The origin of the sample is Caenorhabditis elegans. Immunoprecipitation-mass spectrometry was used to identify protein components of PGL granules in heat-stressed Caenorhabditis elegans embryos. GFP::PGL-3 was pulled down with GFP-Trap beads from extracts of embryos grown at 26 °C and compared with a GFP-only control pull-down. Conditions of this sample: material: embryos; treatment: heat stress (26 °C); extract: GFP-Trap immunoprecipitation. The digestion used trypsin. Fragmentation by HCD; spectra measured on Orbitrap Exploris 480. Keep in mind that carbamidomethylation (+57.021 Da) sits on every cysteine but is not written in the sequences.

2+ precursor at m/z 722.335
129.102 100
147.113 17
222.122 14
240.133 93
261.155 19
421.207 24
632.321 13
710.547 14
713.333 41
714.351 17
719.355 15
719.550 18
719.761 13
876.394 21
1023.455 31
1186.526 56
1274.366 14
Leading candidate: EKYFEDEELNK
Est. probability: 99%
Modified residues: none
Monoisotopic mass: 1442.6565 Da
Matched intensity: 80%
Bonds covered: 6 of 10
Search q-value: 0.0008
From protein: Heat shock protein 90 (hsp-90, Q18688)
Position in protein: 253-263
Taxon: Caenorhabditis elegans
Peak annotations: 129.102 is y(1)-H2O+ | 147.113 is y(1)+ | 240.133 is b(2)-H2O+ | 261.155 is y(2)+ | 421.207 is b(3)+ | 632.321 is y(5)+ | 713.333 is prec-H2O++ | 876.394 is y(7)+ | 1023.455 is y(8)+ | 1186.526 is y(9)+